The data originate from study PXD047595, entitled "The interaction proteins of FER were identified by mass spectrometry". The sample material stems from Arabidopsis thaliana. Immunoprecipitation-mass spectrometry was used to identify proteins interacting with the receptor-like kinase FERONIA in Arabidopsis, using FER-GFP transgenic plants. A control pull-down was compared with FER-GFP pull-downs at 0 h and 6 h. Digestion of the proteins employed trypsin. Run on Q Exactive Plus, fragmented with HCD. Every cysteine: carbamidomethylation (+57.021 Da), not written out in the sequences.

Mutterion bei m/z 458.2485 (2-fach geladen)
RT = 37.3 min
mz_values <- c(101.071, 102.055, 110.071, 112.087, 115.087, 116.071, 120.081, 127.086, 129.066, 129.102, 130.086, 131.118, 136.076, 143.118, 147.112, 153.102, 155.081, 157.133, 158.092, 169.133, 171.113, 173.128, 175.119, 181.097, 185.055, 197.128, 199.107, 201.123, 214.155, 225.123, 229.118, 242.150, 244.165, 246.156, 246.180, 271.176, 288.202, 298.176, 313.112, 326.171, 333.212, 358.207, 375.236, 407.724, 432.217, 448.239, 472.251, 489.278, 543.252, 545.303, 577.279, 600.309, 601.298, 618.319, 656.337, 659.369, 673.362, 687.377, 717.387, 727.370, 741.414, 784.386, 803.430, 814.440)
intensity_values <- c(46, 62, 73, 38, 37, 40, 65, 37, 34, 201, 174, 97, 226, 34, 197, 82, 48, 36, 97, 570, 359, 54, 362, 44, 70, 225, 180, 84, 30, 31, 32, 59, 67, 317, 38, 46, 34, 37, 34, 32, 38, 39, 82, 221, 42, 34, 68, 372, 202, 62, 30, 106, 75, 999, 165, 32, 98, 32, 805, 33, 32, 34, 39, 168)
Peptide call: TPVENSLR - 99%
Elemental formula: C38H66N12O14
Monoisotopic mass: 914.4821 Da
Error: +0.3 ppm
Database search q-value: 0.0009
Observed mass: 914.482 Da
Ions assigned: 102.055 (immonium E), 112.087 (immonium R-NH3), 158.092 (y1-NH3), 169.133 (internal-PV-CO), 171.113 (a2), 173.128 (internal-SL-CO), 175.119 (y1), 181.097 (b2-H2O), 197.128 (internal-PV), 199.107 (b2), 201.123 (internal-SL), 229.118 (internal-VE), 271.176 (y2-NH3), 288.202 (y2), 298.176 (b3), 326.171 (internal-PVE), 358.207 (y3-NH3), 375.236 (y3), 407.724 (y7^2), 472.251 (y4-NH3), 489.278 (y4), 600.309 (y5-H2O), 601.298 (y5-NH3), 618.319 (y5), 717.387 (y6), 814.440 (y7)